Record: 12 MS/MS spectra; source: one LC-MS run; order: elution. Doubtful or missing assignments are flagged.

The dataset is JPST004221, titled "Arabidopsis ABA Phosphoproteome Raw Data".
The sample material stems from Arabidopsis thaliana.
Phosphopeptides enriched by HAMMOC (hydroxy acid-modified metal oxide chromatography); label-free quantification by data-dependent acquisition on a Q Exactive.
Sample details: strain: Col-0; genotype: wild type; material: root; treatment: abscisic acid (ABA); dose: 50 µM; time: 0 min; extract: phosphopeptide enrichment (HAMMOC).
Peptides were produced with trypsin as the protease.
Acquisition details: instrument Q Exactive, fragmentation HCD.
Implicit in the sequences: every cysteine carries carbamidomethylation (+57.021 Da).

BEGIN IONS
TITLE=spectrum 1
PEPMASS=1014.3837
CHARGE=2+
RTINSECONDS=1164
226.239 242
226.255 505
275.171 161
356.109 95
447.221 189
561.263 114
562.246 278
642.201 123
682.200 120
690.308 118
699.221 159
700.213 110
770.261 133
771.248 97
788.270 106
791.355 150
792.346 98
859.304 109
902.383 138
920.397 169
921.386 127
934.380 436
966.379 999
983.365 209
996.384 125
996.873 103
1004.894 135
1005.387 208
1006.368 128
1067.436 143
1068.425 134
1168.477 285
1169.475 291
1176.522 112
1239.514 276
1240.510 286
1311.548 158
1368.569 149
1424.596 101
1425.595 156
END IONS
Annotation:
- y2 +QK, 275.17
- y4 +GD, 447.22
- y5 +N(deam), 562.25
- y7 +TE, 792.35
- y8 +E, 921.39
- y9 +M(ox), 1068.43
- y10 +T, 1169.48
- y11 +A, 1240.51
- y12 +A, 1311.55
- y13 +G, 1368.57
- y14 +G, 1425.60
- b8, 788.27
- b9 +A, 859.30
- b3-H2O, 356.11
- b6-H2O, 642.20
- b7-H2O, 699.22
- b7-NH3, 700.21
- b8-H2O, 770.26
- b8-NH3, 771.25
- precursor-H2O²⁺, 1005.39
ID: EEDDNGGAATM(ox)ETEN(deam)GDQK [leaning]

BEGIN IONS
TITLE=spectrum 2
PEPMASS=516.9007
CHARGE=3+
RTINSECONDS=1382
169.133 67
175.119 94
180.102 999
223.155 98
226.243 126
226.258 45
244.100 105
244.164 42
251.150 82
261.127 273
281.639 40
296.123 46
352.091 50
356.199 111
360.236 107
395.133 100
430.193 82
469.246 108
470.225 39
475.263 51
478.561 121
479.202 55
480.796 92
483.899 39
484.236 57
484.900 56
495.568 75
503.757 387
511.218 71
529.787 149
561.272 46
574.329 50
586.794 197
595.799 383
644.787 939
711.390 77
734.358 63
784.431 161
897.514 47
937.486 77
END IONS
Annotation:
- y1 +R, 175.12
- y3 +GK, 360.24
- y4 +D, 475.26
- y5 +V, 574.33
- y6 +H, 711.39
- y6²⁺, 356.20
- y8 +PE, 937.49
- y8²⁺, 469.25
- y11²⁺ +PSS(ph), 644.79
- y11³⁺, 430.19
- y12³⁺ +M(ox), 479.20
- b2 +LM(ox), 261.13
- y9-H3PO4²⁺, 503.76
- y11-H3PO4²⁺, 595.80
- precursor-CH4SO³⁺, 495.57
- internal PSS(ph), 352.09
ID: LM(ox)PSS(ph)PEHVDGKR [confident]
Molecular formula: C61H102N19O24PS | Mass error: -0.0 ppm | Explained intensity: 50%

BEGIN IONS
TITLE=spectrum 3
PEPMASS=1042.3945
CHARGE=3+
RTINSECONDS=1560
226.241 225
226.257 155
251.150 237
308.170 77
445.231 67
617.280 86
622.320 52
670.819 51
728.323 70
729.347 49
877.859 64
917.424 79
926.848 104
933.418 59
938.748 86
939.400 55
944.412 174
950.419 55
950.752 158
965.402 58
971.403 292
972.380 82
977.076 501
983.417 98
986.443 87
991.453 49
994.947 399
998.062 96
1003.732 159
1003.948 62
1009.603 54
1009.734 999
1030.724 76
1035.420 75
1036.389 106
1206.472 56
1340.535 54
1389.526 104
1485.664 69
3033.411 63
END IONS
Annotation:
- y7, 729.35
- y9 +TS, 917.42
- y13²⁺, 728.32
- y16²⁺ +S(ph)DD, 926.85
- b2 +IH, 251.15
- b3 +G, 308.17
- b4 +H, 445.23
- b6 +GD, 617.28
- b10, 991.45
- y10-H3PO4, 986.44
- y16-H3PO4²⁺, 877.86
- precursor-H3PO4³⁺, 1009.73
- precursor-H2O³⁺, 1036.39
ID: IHGHGDSSSLS(ph)DS(ph)DDDKKS(ph)TSSSSSSFK [doubtful] or IHGHGDS(ph)SSLSDS(ph)DDDKKS(ph)TSSSSSSFK [doubtful] or IHGHGDSSS(ph)LSDS(ph)DDDKKS(ph)TSSSSSSFK [doubtful] or IHGHGDSS(ph)SLSDS(ph)DDDKKS(ph)TSSSSSSFK [doubtful]
Too few site-determining ions to place the modification firmly.

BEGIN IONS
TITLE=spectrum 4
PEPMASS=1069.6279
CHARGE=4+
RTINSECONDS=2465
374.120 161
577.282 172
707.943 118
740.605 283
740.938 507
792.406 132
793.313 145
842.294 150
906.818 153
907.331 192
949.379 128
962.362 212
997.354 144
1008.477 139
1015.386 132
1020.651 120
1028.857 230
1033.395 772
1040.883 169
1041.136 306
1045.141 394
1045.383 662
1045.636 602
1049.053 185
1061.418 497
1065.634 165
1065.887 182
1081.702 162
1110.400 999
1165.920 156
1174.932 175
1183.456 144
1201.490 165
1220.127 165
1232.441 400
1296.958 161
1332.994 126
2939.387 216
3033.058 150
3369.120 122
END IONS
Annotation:
- y5, 577.28
- y7 +SK, 792.41
- y9 +SE, 1008.48
- y18²⁺, 997.35
- y20²⁺ +PE, 1110.40
- y20³⁺, 740.61
- y21²⁺ +E, 1174.93
- y22²⁺ +D, 1232.44
- y23²⁺ +E, 1296.96
- b3 +N(deam)EE, 374.12
- b15²⁺, 842.29
- b16²⁺ +E, 906.82
- b18²⁺ +DE, 1028.86
- y20-H3PO4²⁺, 1061.42
- y21-H2O²⁺, 1165.92
- b9-H3PO4, 1015.39
- b11-H3PO4, 1183.46
- b15-H3PO4²⁺, 793.31
- precursor-H3PO4⁴⁺, 1045.14
- y20³⁺ iso1, 740.94
- precursor-H3PO4⁴⁺ iso1, 1045.38
- precursor-H3PO4⁴⁺ iso2, 1045.64
ID: N(deam)EEEES(ph)KDAPAESDAEDEPEDDEGGDDS(ph)DSESKAEETK [fairly confident]
Molecular formula: C159H241N41O93P2 | Mass error: -0.9 ppm | Explained intensity: 64%

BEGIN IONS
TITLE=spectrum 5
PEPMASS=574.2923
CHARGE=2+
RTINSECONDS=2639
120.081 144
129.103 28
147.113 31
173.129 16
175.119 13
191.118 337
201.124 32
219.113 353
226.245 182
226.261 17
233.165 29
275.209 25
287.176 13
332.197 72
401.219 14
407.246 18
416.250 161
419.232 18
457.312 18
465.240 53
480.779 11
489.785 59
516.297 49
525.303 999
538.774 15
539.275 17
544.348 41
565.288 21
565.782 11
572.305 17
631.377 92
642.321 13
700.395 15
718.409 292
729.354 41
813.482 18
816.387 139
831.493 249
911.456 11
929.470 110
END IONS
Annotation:
- y1 +K, 147.11
- y2 +K, 275.21
- y5 +SLS(ph), 642.32
- y6 +S, 729.35
- y7 +S, 816.39
- y8 +L, 929.47
- y8²⁺, 465.24
- y9²⁺ +F, 538.77
- b2 +AF, 219.11
- b3 +L, 332.20
- b4 +S, 419.23
- y1-H2O, 129.10
- y4-H3PO4, 457.31
- y5-H3PO4, 544.35
- y6-H3PO4, 631.38
- y7-H3PO4, 718.41
- y8-H3PO4, 831.49
- y8-H2O, 911.46
- y8-H3PO4²⁺, 416.25
- y9-H3PO4²⁺, 489.79
- b4-H2O, 401.22
- a2, 191.12
- precursor-H3PO4²⁺, 525.30
- precursor-H2O²⁺, 565.29
- precursor-NH3²⁺, 565.78
- internal LS-CO, 173.13
- internal LS, 201.12
- Imm-F, 120.08
- y9²⁺ iso1, 539.28
ID: AFLSSSLS(ph)KK [leaning] or AFLSSS(ph)LSKK [doubtful]
Too few site-determining ions to place the modification firmly.

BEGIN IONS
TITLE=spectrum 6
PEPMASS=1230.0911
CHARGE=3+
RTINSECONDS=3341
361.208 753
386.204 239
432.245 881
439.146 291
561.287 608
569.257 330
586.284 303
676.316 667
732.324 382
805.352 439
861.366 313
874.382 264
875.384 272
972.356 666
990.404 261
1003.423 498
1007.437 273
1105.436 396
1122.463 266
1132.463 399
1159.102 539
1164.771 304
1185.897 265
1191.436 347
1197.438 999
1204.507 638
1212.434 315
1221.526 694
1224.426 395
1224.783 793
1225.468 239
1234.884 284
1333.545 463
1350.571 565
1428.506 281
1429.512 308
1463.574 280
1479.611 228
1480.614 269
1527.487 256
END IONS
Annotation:
- y3 +DVK, 361.21
- y4 +A, 432.25
- y5 +E, 561.29
- y6 +D, 676.32
- y7 +E, 805.35
- y8 +S(ph), 972.36
- b3 +QKE, 386.20
- b5 +AE, 586.28
- b8 +YEE, 1007.44
- b9 +D, 1122.46
- b10 +V, 1221.53
- b11 +E, 1350.57
- b12 +E, 1479.61
- y8-H3PO4, 874.38
- y9-H3PO4, 1003.42
- y10-H3PO4, 1132.46
- y10-H2O, 1212.43
- y12-H3PO4, 1428.51
- b5-NH3, 569.26
- b6-NH3, 732.32
- b7-NH3, 861.37
- b8-NH3, 990.40
- b9-NH3, 1105.44
- b10-NH3, 1204.51
- b11-NH3, 1333.55
- precursor-H3PO4³⁺, 1197.44
- precursor-NH3³⁺, 1224.43
- y8-H3PO4 iso1, 875.38
- y12-H3PO4 iso1, 1429.51
- b12 iso1, 1480.61
ID: QKEAEYEEDVEEES(ph)EEES(ph)EEES(ph)EDEADVK [fairly confident]
Molecular formula: C138H209N32O80P3 | Mass error: +0.9 ppm | Explained intensity: 79% | Taxon: Arabidopsis thaliana

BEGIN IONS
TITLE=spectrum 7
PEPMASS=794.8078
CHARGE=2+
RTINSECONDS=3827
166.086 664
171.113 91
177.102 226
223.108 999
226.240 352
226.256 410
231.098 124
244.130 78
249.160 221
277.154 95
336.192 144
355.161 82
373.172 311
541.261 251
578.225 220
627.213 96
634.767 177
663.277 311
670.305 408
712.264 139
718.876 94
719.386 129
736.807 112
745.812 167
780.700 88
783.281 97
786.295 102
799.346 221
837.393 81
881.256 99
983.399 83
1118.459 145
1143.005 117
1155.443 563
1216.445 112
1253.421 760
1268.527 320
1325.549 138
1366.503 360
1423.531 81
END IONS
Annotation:
- y1 +F, 166.09
- y2 +G, 223.11
- y3 +L, 336.19
- y11, 1216.45
- b2 +KD, 244.13
- b3 +E, 373.17
- b5 +PA, 541.26
- b6 +E, 670.31
- b7 +E, 799.35
- b11, 1253.42
- b11²⁺, 627.21
- b12 +L, 1366.50
- b13 +G, 1423.53
- b13²⁺, 712.26
- y11-H3PO4, 1118.46
- b3-H2O, 355.16
- b9-H3PO4, 983.40
- b11-H3PO4, 1155.44
- b11-H3PO4²⁺, 578.23
- b12-H3PO4, 1268.53
- b12-H3PO4²⁺, 634.77
- b13-H3PO4, 1325.55
- b13-H3PO4²⁺, 663.28
- precursor-H3PO4²⁺, 745.81
- precursor-NH3²⁺, 786.30
- internal LG, 171.11
ID: KDEPAEES(ph)DGDLGF [confident]
Molecular formula: C63H94N15O31P | Mass error: +2.1 ppm | Explained intensity: 76%

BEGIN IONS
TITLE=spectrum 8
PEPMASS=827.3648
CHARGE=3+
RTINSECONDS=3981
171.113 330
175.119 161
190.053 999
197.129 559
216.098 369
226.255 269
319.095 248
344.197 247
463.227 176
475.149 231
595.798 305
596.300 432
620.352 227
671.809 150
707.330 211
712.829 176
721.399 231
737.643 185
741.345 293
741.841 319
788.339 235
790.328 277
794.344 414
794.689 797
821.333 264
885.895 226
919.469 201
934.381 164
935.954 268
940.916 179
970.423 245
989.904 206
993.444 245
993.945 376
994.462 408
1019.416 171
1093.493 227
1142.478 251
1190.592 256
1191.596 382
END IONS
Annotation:
- y1 +R, 175.12
- y4 +SSN, 463.23
- y15²⁺, 790.33
- y19²⁺, 1019.42
- y21²⁺ +FV, 1142.48
- b2 +PV, 197.13
- b3 +F, 344.20
- y14-H3PO4²⁺, 712.83
- y15-H3PO4²⁺, 741.35
- y19-H3PO4²⁺, 970.42
- y21-H3PO4²⁺, 1093.49
- y15-H3PO4²⁺ iso1, 741.84
ID: PVFVDDEVGPVGS(ph)THGQTDSSNR [doubtful] or PVFVDDEVGPVGSTHGQT(ph)DSSNR [doubtful] or PVFVDDEVGPVGST(ph)HGQTDSSNR [doubtful]
Too few site-determining ions to place the modification firmly.
Taxon: Arabidopsis thaliana

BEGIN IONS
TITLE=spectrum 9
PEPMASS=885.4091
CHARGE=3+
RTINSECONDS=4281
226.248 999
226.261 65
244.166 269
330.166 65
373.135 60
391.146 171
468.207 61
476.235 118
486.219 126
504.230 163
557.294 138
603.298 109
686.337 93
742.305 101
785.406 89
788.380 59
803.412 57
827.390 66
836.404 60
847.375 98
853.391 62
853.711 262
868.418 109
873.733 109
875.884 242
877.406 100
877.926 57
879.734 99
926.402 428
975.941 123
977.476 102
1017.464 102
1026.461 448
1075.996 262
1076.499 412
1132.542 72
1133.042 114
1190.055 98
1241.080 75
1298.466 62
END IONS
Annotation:
- y2 +PK, 244.17
- y5 +PSE, 557.29
- y12, 1298.47
- y14²⁺ +GK, 742.31
- y16²⁺ +PI, 847.38
- y17²⁺ +G, 875.88
- y18²⁺ +T, 926.40
- y19²⁺ +V, 975.94
- y20²⁺ +T, 1026.46
- y21²⁺ +V, 1076.00
- y22²⁺ +L, 1132.54
- y23²⁺ +D, 1190.06
- y24³⁺ +T, 827.39
- b4, 391.15
- b5 +L, 504.23
- b6 +V, 603.30
- b8 +TV, 803.41
- y18-H3PO4²⁺, 877.41
- y20-H3PO4²⁺, 977.48
- y20-H2O²⁺, 1017.46
- b4-H2O, 373.14
- b5-H2O, 486.22
- b7-H2O, 686.34
- b8-H2O, 785.41
- a5, 476.24
- precursor-NH3³⁺, 879.73
- internal TDL, 330.17
- y21²⁺ iso1, 1076.50
- y22²⁺ iso1, 1133.04
ID: SSTDLVTVTGPIGKN(deam)GEGES(ph)SPSEPK [fairly confident]
Molecular formula: C107H177N28O48P | Mass error: +1.8 ppm | Explained intensity: 70%

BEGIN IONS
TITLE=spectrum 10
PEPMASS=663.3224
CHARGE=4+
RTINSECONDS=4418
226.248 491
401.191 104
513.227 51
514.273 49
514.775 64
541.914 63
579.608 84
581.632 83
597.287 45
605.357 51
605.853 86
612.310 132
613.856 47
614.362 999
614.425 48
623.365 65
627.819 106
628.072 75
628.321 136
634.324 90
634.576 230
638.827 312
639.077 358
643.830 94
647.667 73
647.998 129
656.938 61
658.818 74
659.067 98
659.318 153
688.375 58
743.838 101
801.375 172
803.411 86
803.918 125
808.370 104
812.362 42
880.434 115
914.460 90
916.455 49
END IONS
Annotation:
- y6, 801.38
- y6²⁺, 401.19
- y7 +L, 914.46
- y8²⁺ +L, 514.27
- y14²⁺, 803.41
- y15³⁺ +H, 581.63
- y17³⁺ +PT, 647.67
- b14²⁺, 743.84
- b15²⁺ +H, 812.36
- b15³⁺, 541.91
- b16³⁺ +L, 579.61
- b6-H3PO4, 612.31
- precursor-H3PO4⁴⁺, 638.83
- precursor-H2O⁴⁺, 658.82
- precursor-NH3⁴⁺, 659.07
- precursor-H3PO4⁴⁺ iso1, 639.08
- y17³⁺ iso1, 648.00
- precursor-NH3⁴⁺ iso1, 659.32
- y14²⁺ iso1, 803.92
ID: SSRPTT(ph)PTHGSSPIHLLHNFNNR [doubtful] or S(ph)SRPTTPTHGSSPIHLLHNFNNR [doubtful] or SS(ph)RPTTPTHGSSPIHLLHNFNNR [doubtful] or SSRPT(ph)TPTHGSSPIHLLHNFNNR [doubtful]
Too few site-determining ions to place the modification firmly.

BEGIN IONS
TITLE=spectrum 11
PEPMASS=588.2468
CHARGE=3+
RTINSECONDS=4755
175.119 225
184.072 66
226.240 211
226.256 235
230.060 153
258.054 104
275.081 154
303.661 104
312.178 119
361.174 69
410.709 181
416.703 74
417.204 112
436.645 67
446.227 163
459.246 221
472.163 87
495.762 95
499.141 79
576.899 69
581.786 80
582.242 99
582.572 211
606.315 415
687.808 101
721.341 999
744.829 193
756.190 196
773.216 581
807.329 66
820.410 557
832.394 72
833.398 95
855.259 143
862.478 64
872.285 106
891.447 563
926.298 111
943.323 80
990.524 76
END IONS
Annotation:
- y1 +R, 175.12
- y2 +H, 312.18
- y3 +F, 459.25
- y4 +F, 606.32
- y4²⁺, 303.66
- y5 +D, 721.34
- y5²⁺, 361.17
- y6 +V, 820.41
- y6²⁺, 410.71
- y7 +A, 891.45
- y7²⁺, 446.23
- y8 +V, 990.52
- y8²⁺, 495.76
- y10²⁺ +GD, 581.79
- y12²⁺ +DN(-nh3), 687.81
- y13²⁺ +N, 744.83
- b2 +CN, 275.08
- b7, 773.22
- b8 +V, 872.29
- b9 +A, 943.32
- b2-NH3, 258.05
- b7-NH3, 756.19
- b8-NH3, 855.26
- b9-NH3, 926.30
- precursor-H2O³⁺, 582.24
- precursor-NH3³⁺, 582.57
ID: CNNDN(-nh3)GDVAVDFFHR [leaning] or CNN(-nh3)DNGDVAVDFFHR [doubtful]
Too few site-determining ions to place the modification firmly.

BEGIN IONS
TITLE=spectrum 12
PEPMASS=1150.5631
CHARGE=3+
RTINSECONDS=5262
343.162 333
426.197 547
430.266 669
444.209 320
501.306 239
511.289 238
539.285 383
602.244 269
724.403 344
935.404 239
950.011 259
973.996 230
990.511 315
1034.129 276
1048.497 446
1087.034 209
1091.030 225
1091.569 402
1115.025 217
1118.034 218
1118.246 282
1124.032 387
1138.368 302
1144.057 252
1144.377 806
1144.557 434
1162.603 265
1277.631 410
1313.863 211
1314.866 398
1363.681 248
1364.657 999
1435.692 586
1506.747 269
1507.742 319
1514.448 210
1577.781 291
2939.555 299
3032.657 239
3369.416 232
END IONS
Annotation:
- y4, 430.27
- y5 +A, 501.31
- y10, 990.51
- y11 +T, 1091.57
- y12 +A, 1162.60
- y13 +N(deam), 1277.63
- y14 +S, 1364.66
- y15 +A, 1435.69
- y16 +A, 1506.75
- y17 +A, 1577.78
- b7, 724.40
- b23²⁺, 1087.03
- b24²⁺ +N(deam), 1144.56
- internal SSAP, 343.16
- internal EQAP, 426.20
- internal PLEQA, 539.29
- y16 iso1, 1507.74
ID: GKPLEQAPLASSSSAPS(ph)LAAAASN(deam)ATSTATEAPSVK [fairly confident]
Molecular formula: C142H238N39O58P | Mass error: +1.9 ppm | Explained intensity: 51%